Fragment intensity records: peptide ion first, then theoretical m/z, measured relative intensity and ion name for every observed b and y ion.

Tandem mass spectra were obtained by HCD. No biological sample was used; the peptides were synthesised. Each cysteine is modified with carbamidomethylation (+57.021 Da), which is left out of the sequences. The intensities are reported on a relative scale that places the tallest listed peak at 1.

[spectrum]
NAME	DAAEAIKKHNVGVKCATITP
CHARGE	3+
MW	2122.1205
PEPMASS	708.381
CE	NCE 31
| ProductMz | rel_int | Ion |
| :-: | :-: | :-: |
| 116.071 | 1.00 | y1 |
| 187.071 | 0.21 | b2 |
| 217.118 | 0.62 | y2 |
| 258.108 | 0.15 | b3 |
| 387.151 | 0.09 | b4 |
| 458.188 | 0.18 | b5 |
| 473.755 | 0.04 | y9++ |
| 539.786 | 0.06 | b10++ |
| 571.272 | 0.06 | b6 |
| 589.320 | 0.15 | b11++ |
| 667.365 | 0.06 | b13++ |
| 731.412 | 0.05 | b14++ |
| 827.462 | 0.06 | b8 |
| 846.946 | 0.11 | b16++ |
| 889.481 | 0.06 | y8 |
| 897.470 | 0.25 | b17++ |
| 946.503 | 0.07 | y9 |
| 954.012 | 0.43 | b18++ |
| 1004.536 | 0.43 | b19++ |
| 1177.632 | 0.04 | b11 |
| 1333.722 | 0.06 | b13 |

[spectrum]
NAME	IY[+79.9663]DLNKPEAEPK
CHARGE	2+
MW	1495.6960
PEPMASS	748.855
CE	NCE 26
| ProductMz | rel_int | Ion |
| :-: | :-: | :-: |
| 147.113 | 0.04 | y1 |
| 244.166 | 1.00 | y2 |
| 357.121 | 0.21 | b2 |
| 373.208 | 0.07 | y3 |
| 444.245 | 0.15 | y4 |
| 472.148 | 0.42 | b3 |
| 570.798 | 0.16 | y10++ |
| 573.288 | 0.02 | y5 |
| 585.232 | 0.25 | b4 |
| 627.276 | 0.04 | b10++ |
| 670.341 | 0.70 | y6 |
| 675.802 | 0.05 | b11++ |
| 692.313 | 0.29 | y11++ |
| 699.275 | 0.21 | b5 |
| 798.436 | 0.24 | y7 |
| 827.370 | 0.12 | b6 |
| 912.479 | 0.28 | y8 |
| 1025.563 | 0.15 | y9 |
| 1053.465 | 0.11 | b8 |
| 1124.502 | 0.07 | b9 |
| 1140.589 | 0.14 | y10 |
| 1253.545 | 0.65 | b10 |

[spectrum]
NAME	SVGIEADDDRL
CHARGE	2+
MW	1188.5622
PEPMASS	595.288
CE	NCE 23
| ProductMz | rel_int | Ion |
| :-: | :-: | :-: |
| 187.108 | 0.49 | b2 |
| 244.129 | 0.38 | b3 |
| 288.203 | 0.03 | y2 |
| 357.213 | 0.29 | b4 |
| 403.230 | 0.07 | y3 |
| 417.185 | 0.06 | y7++ |
| 473.727 | 0.06 | y8++ |
| 486.256 | 0.11 | b5 |
| 502.238 | 0.17 | y9++ |
| 518.257 | 0.06 | y4 |
| 529.741 | 0.04 | b10++ |
| 551.772 | 0.05 | y10++ |
| 557.293 | 0.03 | b6 |
| 633.284 | 0.21 | y5 |
| 672.320 | 0.01 | b7 |
| 704.321 | 0.48 | y6 |
| 787.347 | 0.01 | b8 |
| 833.364 | 1.00 | y7 |
| 946.448 | 0.08 | y8 |
| 1003.469 | 0.94 | y9 |

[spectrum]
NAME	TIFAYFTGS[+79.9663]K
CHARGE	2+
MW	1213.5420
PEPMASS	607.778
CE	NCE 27
| ProductMz | rel_int | Ion |
| :-: | :-: | :-: |
| 147.113 | 0.03 | y1 |
| 215.139 | 0.59 | b2 |
| 362.207 | 0.12 | b3 |
| 433.245 | 0.05 | b4 |
| 472.180 | 0.07 | y4 |
| 500.712 | 0.06 | y8++ |
| 596.308 | 0.02 | b5 |
| 619.249 | 0.13 | y5 |
| 782.312 | 0.25 | y6 |
| 853.349 | 0.24 | y7 |
| 1000.418 | 1.00 | y8 |

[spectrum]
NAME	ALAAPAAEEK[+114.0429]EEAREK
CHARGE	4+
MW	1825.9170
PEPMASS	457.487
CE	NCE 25
| ProductMz | rel_int | Ion |
| :-: | :-: | :-: |
| 147.113 | 0.01 | y1 |
| 185.128 | 0.11 | b2 |
| 256.166 | 0.03 | b3 |
| 327.203 | 0.01 | b4 |
| 424.255 | 0.01 | b5 |
| 500.914 | 1.00 | y12+++ |
| 502.262 | 0.01 | y7++ |
| 524.594 | 0.08 | y13+++ |
| 566.783 | 0.03 | y8++ |
| 631.305 | 0.05 | y9++ |
| 632.336 | 0.01 | y5 |
| 666.823 | 0.12 | y10++ |
| 702.342 | 0.10 | y11++ |
| 750.868 | 0.38 | y12++ |
| 761.379 | 0.01 | y6 |
| 786.387 | 0.03 | y13++ |
| 821.905 | 0.01 | y14++ |

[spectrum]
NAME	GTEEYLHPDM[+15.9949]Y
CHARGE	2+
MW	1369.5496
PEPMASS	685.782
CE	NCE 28
| ProductMz | rel_int | Ion |
| :-: | :-: | :-: |
| 159.076 | 0.35 | b2 |
| 182.081 | 0.24 | y1 |
| 288.119 | 0.13 | b3 |
| 329.117 | 0.15 | y2 |
| 417.162 | 0.14 | b4 |
| 444.144 | 0.06 | y3 |
| 477.705 | 0.02 | y7++ |
| 541.196 | 1.00 | y4 |
| 580.225 | 0.07 | b5 |
| 606.747 | 0.02 | y9++ |
| 657.271 | 0.04 | y10++ |
| 678.255 | 0.41 | y5 |
| 693.309 | 0.06 | b6 |
| 791.339 | 0.37 | y6 |
| 830.368 | 0.22 | b7 |
| 954.403 | 0.63 | y7 |
| 1042.448 | 0.11 | b9 |
| 1083.445 | 0.50 | y8 |
| 1189.483 | 0.12 | b10 |
| 1212.488 | 0.32 | y9 |

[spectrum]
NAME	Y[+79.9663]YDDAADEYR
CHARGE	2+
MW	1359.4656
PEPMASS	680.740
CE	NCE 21
| ProductMz | rel_int | Ion |
| :-: | :-: | :-: |
| 175.119 | 0.23 | y1 |
| 338.182 | 0.21 | y2 |
| 407.100 | 0.59 | b2 |
| 467.225 | 0.18 | y3 |
| 522.127 | 0.15 | b3 |
| 559.225 | 0.07 | y9++ |
| 582.252 | 0.54 | y4 |
| 637.154 | 0.17 | b4 |
| 653.289 | 0.72 | y5 |
| 708.191 | 0.30 | b5 |
| 724.326 | 0.49 | y6 |
| 779.228 | 0.21 | b6 |
| 839.353 | 0.38 | y7 |
| 954.380 | 1.00 | y8 |
| 1023.298 | 0.04 | b8 |
| 1117.443 | 0.05 | y9 |

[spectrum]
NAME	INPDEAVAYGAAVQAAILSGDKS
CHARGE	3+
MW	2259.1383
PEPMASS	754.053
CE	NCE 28
| ProductMz | rel_int | Ion |
| :-: | :-: | :-: |
| 106.050 | 0.09 | y1 |
| 228.134 | 1.00 | b2 |
| 234.145 | 0.21 | y2 |
| 325.187 | 0.04 | b3 |
| 349.172 | 0.04 | y3 |
| 406.193 | 0.43 | y4 |
| 493.225 | 0.77 | y5 |
| 495.267 | 0.11 | y10++ |
| 544.801 | 0.11 | y11++ |
| 569.257 | 0.26 | b5 |
| 606.309 | 0.70 | y6 |
| 640.294 | 0.19 | b6 |
| 644.349 | 0.04 | y14++ |
| 719.393 | 0.49 | y7 |
| 739.362 | 0.47 | b7 |
| 790.430 | 0.79 | y8 |
| 810.399 | 0.47 | b8 |
| 861.468 | 0.87 | y9 |
| 973.463 | 0.30 | b9 |
| 989.526 | 0.98 | y10 |
| 1017.013 | 0.28 | y21++ |
| 1030.484 | 0.15 | b10 |
| 1088.595 | 0.51 | y11 |
| 1101.521 | 0.19 | b11 |
| 1159.632 | 0.26 | y12 |
| 1172.558 | 0.28 | b12 |
| 1230.669 | 0.09 | y13 |
| 1271.627 | 0.09 | b13 |
| 1287.690 | 0.21 | y14 |
| 1450.754 | 0.06 | y15 |
| 1521.791 | 0.09 | y16 |
| 1541.759 | 0.04 | b16 |

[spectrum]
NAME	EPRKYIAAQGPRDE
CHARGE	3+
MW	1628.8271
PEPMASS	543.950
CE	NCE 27
| ProductMz | rel_int | Ion |
| :-: | :-: | :-: |
| 263.087 | 0.02 | y2 |
| 287.135 | 0.06 | y5++ |
| 351.164 | 0.12 | y6++ |
| 386.683 | 0.08 | y7++ |
| 394.227 | 0.04 | b6++ |
| 422.201 | 0.06 | y8++ |
| 429.745 | 0.06 | b7++ |
| 465.264 | 0.12 | b8++ |
| 511.299 | 0.02 | b4 |
| 516.241 | 0.28 | y4 |
| 529.293 | 0.16 | b9++ |
| 557.804 | 0.04 | b10++ |
| 573.263 | 1.00 | y5 |
| 674.362 | 0.04 | b5 |
| 701.321 | 0.54 | y6 |
| 772.358 | 0.48 | y7 |
| 787.446 | 0.08 | b6 |
| 843.396 | 0.34 | y8 |
| 858.483 | 0.08 | b7 |
| 929.520 | 0.08 | b8 |
| 956.480 | 0.02 | y9 |

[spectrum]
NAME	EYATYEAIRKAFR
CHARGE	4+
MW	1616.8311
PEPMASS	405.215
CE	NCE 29
| ProductMz | rel_int | Ion |
| :-: | :-: | :-: |
| 175.119 | 0.12 | y1 |
| 287.852 | 0.03 | y7+++ |
| 293.113 | 0.05 | b2 |
| 322.187 | 0.02 | y2 |
| 339.214 | 0.02 | y5++ |
| 364.150 | 0.02 | b3 |
| 385.221 | 0.18 | y9+++ |
| 393.224 | 0.02 | y3 |
| 395.756 | 0.10 | y6++ |
| 418.903 | 0.16 | y10+++ |
| 431.275 | 0.66 | y7++ |
| 442.582 | 0.07 | y11+++ |
| 465.198 | 0.02 | b4 |
| 495.796 | 1.00 | y8++ |
| 521.319 | 0.02 | y4 |
| 577.327 | 0.91 | y9++ |
| 627.851 | 0.32 | y10++ |
| 663.370 | 0.05 | y11++ |

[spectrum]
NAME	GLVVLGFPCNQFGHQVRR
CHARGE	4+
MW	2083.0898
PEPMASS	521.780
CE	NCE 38
| ProductMz | rel_int | Ion |
| :-: | :-: | :-: |
| 171.113 | 0.34 | b2 |
| 175.119 | 0.45 | y1 |
| 270.181 | 0.52 | b3 |
| 369.250 | 0.08 | b4 |
| 376.717 | 0.02 | y6++ |
| 450.252 | 0.10 | y7++ |
| 466.898 | 0.31 | y11+++ |
| 514.281 | 0.08 | y8++ |
| 571.302 | 0.30 | y9++ |
| 651.318 | 0.49 | y10++ |
| 699.844 | 1.00 | y11++ |
| 752.427 | 0.02 | y6 |
| 773.378 | 0.09 | y12++ |
| 801.889 | 0.52 | y13++ |
| 858.431 | 0.17 | y14++ |

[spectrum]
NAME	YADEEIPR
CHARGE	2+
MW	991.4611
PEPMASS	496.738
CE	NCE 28
| ProductMz | rel_int | Ion |
| :-: | :-: | :-: |
| 175.119 | 0.02 | y1 |
| 235.108 | 0.29 | b2 |
| 272.172 | 0.19 | y2 |
| 350.135 | 0.09 | b3 |
| 385.256 | 0.12 | y3 |
| 479.177 | 0.02 | b4 |
| 514.298 | 0.18 | y4 |
| 608.220 | 0.02 | b5 |
| 643.341 | 0.21 | y5 |
| 758.368 | 1.00 | y6 |
| 829.405 | 0.40 | y7 |